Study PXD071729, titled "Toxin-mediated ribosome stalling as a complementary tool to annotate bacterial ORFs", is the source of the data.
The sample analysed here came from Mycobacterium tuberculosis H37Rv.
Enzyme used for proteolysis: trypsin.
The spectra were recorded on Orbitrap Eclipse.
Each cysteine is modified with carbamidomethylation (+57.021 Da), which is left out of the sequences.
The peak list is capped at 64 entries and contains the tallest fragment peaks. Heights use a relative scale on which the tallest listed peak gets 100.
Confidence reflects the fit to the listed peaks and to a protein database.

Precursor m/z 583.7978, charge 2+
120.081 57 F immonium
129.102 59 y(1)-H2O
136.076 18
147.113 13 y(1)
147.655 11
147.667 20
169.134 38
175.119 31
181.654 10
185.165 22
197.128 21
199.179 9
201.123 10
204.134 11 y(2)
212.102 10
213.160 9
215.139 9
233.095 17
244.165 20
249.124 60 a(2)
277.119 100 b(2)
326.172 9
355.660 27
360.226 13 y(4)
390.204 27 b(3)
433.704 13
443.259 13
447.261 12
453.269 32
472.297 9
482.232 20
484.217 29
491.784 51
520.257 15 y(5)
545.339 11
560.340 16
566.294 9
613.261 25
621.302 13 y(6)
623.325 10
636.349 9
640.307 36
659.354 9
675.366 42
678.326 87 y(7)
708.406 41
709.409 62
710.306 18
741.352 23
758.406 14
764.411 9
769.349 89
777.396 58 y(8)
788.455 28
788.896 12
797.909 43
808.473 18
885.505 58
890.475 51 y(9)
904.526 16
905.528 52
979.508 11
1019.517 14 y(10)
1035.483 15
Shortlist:
- FELVGTCGVGK [secure]
Precursor mass error: +0.8 ppm
Intensity explained: 33%
Source protein: UDP-N-acetylmuramate--L-alanine ligase (murC, P9WJL7)
Measured neutral mass: 1165.581 Da
Residues the ladder does not order: G8-V9
Another precursor seems to contribute: GVPRDDEPPLDLSNVK, charge 3, m/z 584.30; its peaks: y(5) 560.340, b(6) 640.307, y(6) 675.366, b(7) 769.349, y(7) 788.455, y(8) 885.505